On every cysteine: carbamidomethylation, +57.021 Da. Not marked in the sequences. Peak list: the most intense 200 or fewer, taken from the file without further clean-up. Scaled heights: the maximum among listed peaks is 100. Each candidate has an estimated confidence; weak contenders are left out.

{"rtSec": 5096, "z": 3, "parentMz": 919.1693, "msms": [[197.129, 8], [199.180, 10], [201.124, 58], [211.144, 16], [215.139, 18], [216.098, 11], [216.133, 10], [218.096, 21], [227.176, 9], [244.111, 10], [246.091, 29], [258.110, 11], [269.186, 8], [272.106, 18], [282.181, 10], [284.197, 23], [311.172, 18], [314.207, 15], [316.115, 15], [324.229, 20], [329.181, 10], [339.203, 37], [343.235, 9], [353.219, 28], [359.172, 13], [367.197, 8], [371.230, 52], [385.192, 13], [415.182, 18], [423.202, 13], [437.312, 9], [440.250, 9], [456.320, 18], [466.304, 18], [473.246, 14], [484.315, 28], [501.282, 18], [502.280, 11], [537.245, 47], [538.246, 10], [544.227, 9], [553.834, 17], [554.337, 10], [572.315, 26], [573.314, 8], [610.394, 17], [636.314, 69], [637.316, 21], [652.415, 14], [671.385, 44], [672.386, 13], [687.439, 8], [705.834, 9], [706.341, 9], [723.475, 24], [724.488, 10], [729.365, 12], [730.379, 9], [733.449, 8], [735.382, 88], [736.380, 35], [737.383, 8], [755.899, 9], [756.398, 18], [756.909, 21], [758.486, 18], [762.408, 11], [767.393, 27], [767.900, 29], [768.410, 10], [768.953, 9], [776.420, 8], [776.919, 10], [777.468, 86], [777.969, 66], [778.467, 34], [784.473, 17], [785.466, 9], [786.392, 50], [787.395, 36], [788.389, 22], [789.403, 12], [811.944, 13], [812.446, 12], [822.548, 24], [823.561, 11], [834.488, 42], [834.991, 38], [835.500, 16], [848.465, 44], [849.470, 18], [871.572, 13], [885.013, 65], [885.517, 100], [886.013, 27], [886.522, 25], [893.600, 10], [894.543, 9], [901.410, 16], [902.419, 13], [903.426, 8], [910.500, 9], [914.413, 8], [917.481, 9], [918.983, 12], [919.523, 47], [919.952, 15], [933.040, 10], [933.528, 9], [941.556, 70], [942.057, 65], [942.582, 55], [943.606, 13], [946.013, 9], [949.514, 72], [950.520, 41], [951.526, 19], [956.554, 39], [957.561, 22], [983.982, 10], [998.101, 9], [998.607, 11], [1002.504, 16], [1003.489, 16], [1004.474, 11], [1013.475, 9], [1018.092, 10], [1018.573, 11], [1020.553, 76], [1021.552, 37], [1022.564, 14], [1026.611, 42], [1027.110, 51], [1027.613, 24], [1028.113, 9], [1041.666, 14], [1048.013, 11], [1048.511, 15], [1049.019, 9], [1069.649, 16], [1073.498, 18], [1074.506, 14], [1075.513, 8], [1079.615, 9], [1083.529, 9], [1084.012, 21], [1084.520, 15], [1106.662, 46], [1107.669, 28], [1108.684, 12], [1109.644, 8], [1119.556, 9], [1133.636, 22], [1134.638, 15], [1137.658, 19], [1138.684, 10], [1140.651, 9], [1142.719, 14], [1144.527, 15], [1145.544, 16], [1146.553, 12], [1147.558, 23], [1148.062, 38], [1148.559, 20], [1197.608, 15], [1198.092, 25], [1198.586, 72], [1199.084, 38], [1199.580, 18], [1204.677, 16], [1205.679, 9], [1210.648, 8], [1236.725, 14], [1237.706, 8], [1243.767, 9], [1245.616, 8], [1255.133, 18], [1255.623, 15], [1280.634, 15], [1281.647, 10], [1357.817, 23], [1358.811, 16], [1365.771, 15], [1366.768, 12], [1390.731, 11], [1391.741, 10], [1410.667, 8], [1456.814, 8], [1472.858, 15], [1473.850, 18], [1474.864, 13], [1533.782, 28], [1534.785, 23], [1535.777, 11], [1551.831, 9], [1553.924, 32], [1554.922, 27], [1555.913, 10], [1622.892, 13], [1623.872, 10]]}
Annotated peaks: 423.202: y3 | 537.245: y4 | 636.314: y5 | 735.382: y6 | 848.465: y7 | 949.514: y8 | 1020.553: y9 | 1133.636: y10 | 1204.677: y11 | 1390.731: y13 | 610.394: b6 | 723.475: b7 | 822.548: b8 | 1137.658: b11 | 1236.725: b12 | 1365.771: b13 | 1551.831: b15 | 776.420: b15^2 | 811.944: b16^2 | 473.246: y4-CH4SO | 572.315: y5-CH4SO | 671.385: y6-CH4SO | 784.473: y7-CH4SO | 885.517: y8-CH4SO | 956.554: y9-CH4SO | 1069.649: y10-CH4SO | 367.197: b4-NH3 | 767.900: b15-NH3^2 | 946.013: b19-NH3^2 | 1109.644: a11 | 258.110: internal GEA | 284.197: internal IVA | 314.207: internal TLV | 316.115: internal AED | 324.229: internal PLL | 415.182: internal VAED | 437.312: internal PLLI | 538.246: y4 M+1 | 573.314: y5-CH4SO M+1 | 637.316: y5 M+1 | 672.386: y6-CH4SO M+1 | 724.488: b7 M+1 | 736.380: y6 M+1 | 737.383: y6 M+2 | 768.410: b15-NH3^2 M+1 | 776.919: b15^2 M+1 | 785.466: y7-CH4SO M+1 | 812.446: b16^2 M+1 | 823.561: b8 M+1 | 849.470: y7 M+1 | 886.522: y8-CH4SO M+1 | 950.520: y8 M+1 | 951.526: y8 M+2 | 957.561: y9-CH4SO M+1 | 1021.552: y9 M+1 | 1022.564: y9 M+2 | 1134.638: y10 M+1 | 1205.679: y11 M+1 | 1366.768: b13 M+1 | 1391.741: y13 M+1
First choice: ASKPLLIVAEDVEGEALATLVVNTM(+15.99)R - 0.99
Mods: oxidation on M25 | Chemical formula: C120H207N31O40S | Explained intensity: 34% | Source protein: Chaperonin GroEL (groEL, Q7MAZ7) | Measured neutral mass: 2754.486 Da | Order not shown by the fragments: A1-L6, A9-D11, G14-E15, T24-R26

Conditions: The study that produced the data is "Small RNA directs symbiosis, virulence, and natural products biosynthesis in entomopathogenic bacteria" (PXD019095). Species of origin: Photorhabdus laumondii. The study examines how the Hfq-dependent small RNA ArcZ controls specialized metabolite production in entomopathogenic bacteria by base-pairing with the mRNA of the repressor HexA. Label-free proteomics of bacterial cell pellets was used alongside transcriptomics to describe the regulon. Enzyme used for proteolysis: trypsin. MS used: Q Exactive.